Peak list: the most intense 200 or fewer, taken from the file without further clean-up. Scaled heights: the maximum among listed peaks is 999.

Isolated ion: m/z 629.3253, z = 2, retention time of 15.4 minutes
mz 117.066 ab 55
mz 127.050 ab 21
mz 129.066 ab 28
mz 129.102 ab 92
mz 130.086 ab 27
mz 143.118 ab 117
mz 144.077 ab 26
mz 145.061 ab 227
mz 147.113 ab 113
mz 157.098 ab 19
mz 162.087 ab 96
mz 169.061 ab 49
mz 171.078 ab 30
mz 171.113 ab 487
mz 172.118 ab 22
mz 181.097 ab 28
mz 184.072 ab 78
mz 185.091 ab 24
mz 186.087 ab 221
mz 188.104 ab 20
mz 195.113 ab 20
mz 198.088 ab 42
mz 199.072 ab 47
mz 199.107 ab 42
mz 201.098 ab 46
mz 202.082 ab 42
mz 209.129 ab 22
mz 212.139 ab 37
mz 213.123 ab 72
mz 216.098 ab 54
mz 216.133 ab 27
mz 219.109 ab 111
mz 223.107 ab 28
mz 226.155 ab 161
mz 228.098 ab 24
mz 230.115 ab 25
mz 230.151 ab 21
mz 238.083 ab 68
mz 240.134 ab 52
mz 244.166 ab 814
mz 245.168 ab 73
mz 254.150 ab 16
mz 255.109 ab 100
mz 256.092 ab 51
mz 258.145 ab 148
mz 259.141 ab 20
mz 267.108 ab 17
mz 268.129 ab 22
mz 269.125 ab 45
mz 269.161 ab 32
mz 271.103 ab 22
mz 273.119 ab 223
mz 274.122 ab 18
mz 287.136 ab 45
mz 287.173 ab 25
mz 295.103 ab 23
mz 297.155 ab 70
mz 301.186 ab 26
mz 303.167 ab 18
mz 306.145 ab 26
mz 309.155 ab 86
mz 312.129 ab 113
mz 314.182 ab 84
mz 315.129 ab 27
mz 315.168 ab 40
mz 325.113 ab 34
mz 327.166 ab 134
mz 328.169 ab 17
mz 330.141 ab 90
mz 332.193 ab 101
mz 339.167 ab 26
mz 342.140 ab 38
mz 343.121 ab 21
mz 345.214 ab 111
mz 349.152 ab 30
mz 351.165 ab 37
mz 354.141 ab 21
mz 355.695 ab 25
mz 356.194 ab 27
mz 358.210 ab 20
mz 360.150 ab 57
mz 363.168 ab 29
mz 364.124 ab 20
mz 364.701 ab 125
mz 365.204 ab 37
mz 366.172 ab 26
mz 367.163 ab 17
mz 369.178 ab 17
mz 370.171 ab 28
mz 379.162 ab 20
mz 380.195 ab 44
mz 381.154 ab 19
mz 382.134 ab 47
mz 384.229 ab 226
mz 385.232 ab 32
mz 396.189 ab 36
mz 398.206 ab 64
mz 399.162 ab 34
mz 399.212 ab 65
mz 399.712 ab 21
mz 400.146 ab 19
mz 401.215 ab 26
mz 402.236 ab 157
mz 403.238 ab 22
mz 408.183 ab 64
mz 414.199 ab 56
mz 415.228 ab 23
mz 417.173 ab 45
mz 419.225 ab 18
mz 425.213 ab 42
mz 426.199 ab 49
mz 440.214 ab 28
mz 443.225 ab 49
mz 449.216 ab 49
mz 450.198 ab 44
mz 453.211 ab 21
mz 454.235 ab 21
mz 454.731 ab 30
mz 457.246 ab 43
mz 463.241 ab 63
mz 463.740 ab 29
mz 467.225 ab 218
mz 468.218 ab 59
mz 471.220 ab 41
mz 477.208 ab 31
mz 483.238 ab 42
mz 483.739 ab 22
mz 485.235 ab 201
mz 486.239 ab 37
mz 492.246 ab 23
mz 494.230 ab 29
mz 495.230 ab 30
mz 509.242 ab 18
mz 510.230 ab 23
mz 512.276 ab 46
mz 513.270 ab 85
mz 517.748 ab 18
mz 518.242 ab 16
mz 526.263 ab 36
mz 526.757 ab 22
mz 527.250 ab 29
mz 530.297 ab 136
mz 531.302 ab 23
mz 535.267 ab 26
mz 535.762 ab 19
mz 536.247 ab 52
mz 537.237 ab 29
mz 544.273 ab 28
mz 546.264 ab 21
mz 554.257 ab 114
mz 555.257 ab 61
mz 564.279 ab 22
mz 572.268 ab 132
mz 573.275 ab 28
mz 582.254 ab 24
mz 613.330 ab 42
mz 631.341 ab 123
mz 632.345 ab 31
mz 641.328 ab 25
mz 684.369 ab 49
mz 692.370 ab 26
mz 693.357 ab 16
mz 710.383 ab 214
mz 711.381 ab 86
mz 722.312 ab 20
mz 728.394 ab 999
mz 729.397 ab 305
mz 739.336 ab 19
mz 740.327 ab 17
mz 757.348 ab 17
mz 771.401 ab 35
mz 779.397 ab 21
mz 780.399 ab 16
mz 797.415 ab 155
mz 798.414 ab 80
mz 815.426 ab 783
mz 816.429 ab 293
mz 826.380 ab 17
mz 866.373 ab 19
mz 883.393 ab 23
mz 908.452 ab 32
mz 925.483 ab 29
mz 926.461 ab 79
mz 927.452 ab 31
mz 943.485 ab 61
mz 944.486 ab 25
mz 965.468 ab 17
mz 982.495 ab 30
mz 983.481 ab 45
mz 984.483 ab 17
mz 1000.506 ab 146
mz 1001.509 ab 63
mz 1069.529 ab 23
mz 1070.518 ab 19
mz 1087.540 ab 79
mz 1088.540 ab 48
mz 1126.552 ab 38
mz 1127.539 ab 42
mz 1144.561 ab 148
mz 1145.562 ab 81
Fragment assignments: 117.066 (int(GS-CO)), 127.050 (int(GS-H2O)), 129.102 (y1-H2O), 130.086 (y1-NH3), 143.118 (a2), 145.061 (int(GS)), 147.113 (y1), 157.098 (int(SP-CO)), 171.113 (b2), 172.118 (b2 iso1), 181.097 (int(PT-H2O)), 184.072 (int(GSG-H2O)), 185.091 (int(SP)), 186.087 (int(GQ)), 188.104 (int(QS-CO)), 198.088 (int(QS-H2O)), 199.107 (int(PT)), 202.082 (int(GSG)), 216.098 (int(QS)), 226.155 (y2-H2O), 230.115 (int(TQ)), 230.151 (a3), 240.134 (b3-H2O), 244.166 (y2), 245.168 (y2 iso1), 255.109 (int(SGQ-H2O)), 258.145 (b3), 269.125 (int(TQG-H2O)), 273.119 (int(SGQ)), 274.122 (int(SGQ) iso1), 287.136 (int(TQG)), 287.173 (a4), 297.155 (b4-H2O), 309.155 (int(PTQ-H2O)), 315.168 (b4), 327.166 (int(PTQ)), 328.169 (int(PTQ) iso1), 330.141 (int(GSGQ)), 345.214 (y3), 355.695 (y7-H2O^2+), 360.150 (int(SGQS)), 364.701 (y7^2+), 365.204 (y7^2+ iso1), 370.171 (int(GQSP)), 399.212 (y8-H2O^2+), 399.712 (y8-H2O^2+ iso1), 402.236 (y4), 403.238 (y4 iso1), 414.199 (int(QSPT)), 415.228 (a5), 425.213 (b5-H2O), 426.199 (b5-NH3), 443.225 (b5), 463.241 (y9-H2O^2+), 463.740 (y9-H2O^2+ iso1), 485.235 (int(PTQGT)), 486.239 (int(PTQGT) iso1), 492.246 (y10-NH3^2+), 513.270 (y5-NH3), 530.297 (y5), 531.302 (y5 iso1), 535.267 (y11-H2O^2+), 535.762 (y11-NH3^2+), 544.273 (y11^2+), 613.330 (y6-H2O), 631.341 (y6), 632.345 (y6 iso1), 710.383 (y7-H2O), 711.381 (y7-H2O iso1), 728.394 (y7), 729.397 (y7 iso1), 797.415 (y8-H2O), 798.414 (y8-H2O iso1), 815.426 (y8), 816.429 (y8 iso1), 925.483 (y9-H2O), 926.461 (y9-NH3), 943.485 (y9), 944.486 (y9 iso1), 982.495 (y10-H2O), 983.481 (y10-NH3), 984.483 (y10-NH3 iso1), 1000.506 (y10), 1001.509 (y10 iso1), 1069.529 (y11-H2O), 1070.518 (y11-NH3), 1087.540 (y11), 1088.540 (y11 iso1), 1126.552 (y12-H2O), 1127.539 (y12-NH3), 1144.561 (y12), 1145.562 (y12 iso1)
Peptide candidates:
- LGSGQSPTQGTPK (confidence 99%)
Elemental formula: C52H88N16O20
Monoisotopic mass: 1256.6361 Da
Explained intensity: 69%
Bond coverage: 12 of 12
Observed mass: 1256.636 Da
Stretches of unproven order: none

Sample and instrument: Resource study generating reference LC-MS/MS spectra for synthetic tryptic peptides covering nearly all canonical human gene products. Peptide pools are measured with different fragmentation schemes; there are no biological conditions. Fragmentation: HCD. Origin: chemical peptide synthesis.